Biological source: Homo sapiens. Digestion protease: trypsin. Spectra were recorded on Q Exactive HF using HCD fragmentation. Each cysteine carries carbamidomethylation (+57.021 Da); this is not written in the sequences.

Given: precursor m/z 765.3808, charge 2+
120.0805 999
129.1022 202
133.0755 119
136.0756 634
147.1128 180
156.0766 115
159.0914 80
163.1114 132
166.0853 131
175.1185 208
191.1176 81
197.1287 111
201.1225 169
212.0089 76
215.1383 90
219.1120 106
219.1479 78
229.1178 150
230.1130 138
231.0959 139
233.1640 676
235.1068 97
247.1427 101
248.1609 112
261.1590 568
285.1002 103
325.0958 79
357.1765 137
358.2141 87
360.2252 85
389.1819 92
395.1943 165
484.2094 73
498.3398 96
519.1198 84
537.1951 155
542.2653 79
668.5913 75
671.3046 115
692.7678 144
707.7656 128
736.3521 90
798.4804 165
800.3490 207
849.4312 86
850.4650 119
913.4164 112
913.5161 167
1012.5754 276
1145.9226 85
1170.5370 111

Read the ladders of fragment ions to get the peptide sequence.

Precursor neutral mass is 1528.747 Da (m/z 765.3808, charge state 2+).

y series | from C-terminus | start H2O + H+ (19.018):
y1 147.1128: +128.0950 = K
y2 248.1609: +101.0481 = T
y3 395.1943: +147.0334 = M(+15.99)
y4 542.2653: +147.0710 = F
y5 671.3046: +129.0393 = E
y6 800.3490: +129.0444 = E
y7 913.4164: +113.0674 = L/I
y9 1170.5370: +257.1206 = a mass that would fit A + W, or E + K, or E + Q
The whole peptide (MH+) lies 359.22 above the last y ion, matching residues not identified by this step

Starting from a proton (1.007), the b series reads from the N-terminus:
b2 261.1590: +260.1517 = a mass that would fit F + L/I
b3 360.2252: +99.0662 = V

Reading, N- to C-terminus: (260.1517 Da)V(257.1206 Da)LEEFM(ox)TK (unresolved stretches are given as masses). Read L as L or I.

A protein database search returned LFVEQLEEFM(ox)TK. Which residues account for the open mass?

Gap 260.1517 -> LF (260.152)
Gap 257.1206 -> EQ (257.101)
Its calculated mass is 1528.748 Da, and the precursor gives 1528.747.

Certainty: 0.99
Identified fragments:
y1	147.1128
y2	248.1609
y3	395.1943
y4	542.2653
y5	671.3046
y6	800.3490
y7	913.4164
y9	1170.5370
b2	261.1590
b3	360.2252
y1-H2O	129.1022
y6-CH4SO	736.3521
y7-CH4SO	849.4312
a2	233.1640
internal VEQ	357.1765
imm. F	120.0805